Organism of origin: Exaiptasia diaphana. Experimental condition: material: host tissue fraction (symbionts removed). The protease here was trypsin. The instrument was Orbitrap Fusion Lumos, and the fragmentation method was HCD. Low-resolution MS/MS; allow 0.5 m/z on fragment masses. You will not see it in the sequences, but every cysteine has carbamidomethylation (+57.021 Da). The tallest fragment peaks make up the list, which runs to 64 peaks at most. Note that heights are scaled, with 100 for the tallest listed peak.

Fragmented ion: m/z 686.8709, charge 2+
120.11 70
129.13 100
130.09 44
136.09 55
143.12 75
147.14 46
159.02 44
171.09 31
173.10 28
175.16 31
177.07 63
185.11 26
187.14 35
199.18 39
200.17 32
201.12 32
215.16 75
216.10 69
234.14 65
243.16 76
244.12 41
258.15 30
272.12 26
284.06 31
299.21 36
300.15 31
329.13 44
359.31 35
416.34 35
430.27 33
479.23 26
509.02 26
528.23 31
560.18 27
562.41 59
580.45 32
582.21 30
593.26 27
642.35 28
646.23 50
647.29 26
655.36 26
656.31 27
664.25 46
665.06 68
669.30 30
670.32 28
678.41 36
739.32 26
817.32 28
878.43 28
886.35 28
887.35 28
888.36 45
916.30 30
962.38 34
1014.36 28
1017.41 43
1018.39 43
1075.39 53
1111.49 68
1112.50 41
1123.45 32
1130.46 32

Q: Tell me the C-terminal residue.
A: Lysine, symbol K.

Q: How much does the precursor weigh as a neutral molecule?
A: The neutral mass is 1371.727 Da, from (m/z − 1.00728) × 2.

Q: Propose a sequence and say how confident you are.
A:
#1 EILEANGITADVK 0.98

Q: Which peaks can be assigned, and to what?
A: 147.14 is y1; 215.16 is a2; 243.16 is b2; 509.02 is y10²⁺; 642.35 is a6; 646.23 is y6; 647.29 is y6 13C; 817.32 is y8; 888.36 is y9; 1017.41 is y10; 1130.46 is y11

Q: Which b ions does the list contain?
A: b2.

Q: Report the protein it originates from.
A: D-3-phosphoglycerate dehydrogenase (A0A913Y8B4), residues 22 to 34; the same sequence is also encoded elsewhere (other genes: 1).

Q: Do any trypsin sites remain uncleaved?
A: Missed sites: 0.